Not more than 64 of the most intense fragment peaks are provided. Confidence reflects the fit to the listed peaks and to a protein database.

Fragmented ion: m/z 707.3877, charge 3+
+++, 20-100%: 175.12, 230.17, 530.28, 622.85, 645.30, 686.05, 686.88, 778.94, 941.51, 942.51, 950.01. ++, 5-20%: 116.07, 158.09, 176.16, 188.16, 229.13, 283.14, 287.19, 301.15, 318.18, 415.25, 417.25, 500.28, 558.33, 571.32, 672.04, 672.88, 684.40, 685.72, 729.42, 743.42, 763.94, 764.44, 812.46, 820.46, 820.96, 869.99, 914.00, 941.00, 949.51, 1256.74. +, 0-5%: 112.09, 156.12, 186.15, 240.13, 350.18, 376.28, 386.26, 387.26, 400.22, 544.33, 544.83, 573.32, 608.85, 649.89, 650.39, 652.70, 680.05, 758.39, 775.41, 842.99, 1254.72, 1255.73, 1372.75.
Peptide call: [+229.1629]-GQDDLK[+229.1629]EQLAM[+15.9949]VE[+14.0157]R [very likely]
Modifications: a TMT 6/10/11-plex tag on the N-terminus, a TMT 6/10/11-plex tag on K6, oxidation on M11 and methylation on E13
Mass error: +3.0 ppm
Matched intensity: 69%
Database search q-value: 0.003
Taxon: Mus musculus
Measured neutral mass: 2119.141 Da
Stretches of unproven order: none
Peak annotations: 112.09 is immonium R-NH3, 158.09 is y(1)-NH3+, 175.12 is y(1)+, 230.17 is cleaved tag, 287.19 is b(1)+, 301.15 is y(2)-NH3+, 318.18 is y(2)+, 387.26 is a(2)+, 400.22 is y(3)-NH3+, 415.25 is b(2)+, 417.25 is y(3)+, 500.28 is y(4)-CH4SO+, 530.28 is b(3)+, 558.33 is b(6)++, 571.32 is y(5)-CH4SO+, 622.85 is b(7)++, 645.30 is b(4)+, 672.88 is y(9)-H2O++, 684.40 is y(6)-CH4SO+, 686.05 is p-CH4SO+++, 686.88 is b(8)++, 729.42 is y(10)-H2O++, 743.42 is b(9)++, 758.39 is b(5)+, 778.94 is b(10)++, 812.46 is y(7)-CH4SO+, 941.51 is y(8)-CH4SO+, 942.51 is y(8)-CH4SO+ 13C, 1372.75 is b(8)+

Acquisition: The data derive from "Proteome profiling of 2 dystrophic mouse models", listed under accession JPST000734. Taxon: Mus musculus. The sample: strain: C57BL/6 background; material: tibialis anterior muscle; health: mixed: healthy and Duchenne muscular dystrophy models; multiplexed genotypes: wild type, mdx, mdx52 (3 mice each); fraction: IEF fraction 48. Proteins were digested with trypsin. Acquisition details: instrument Q Exactive, fragmentation HCD.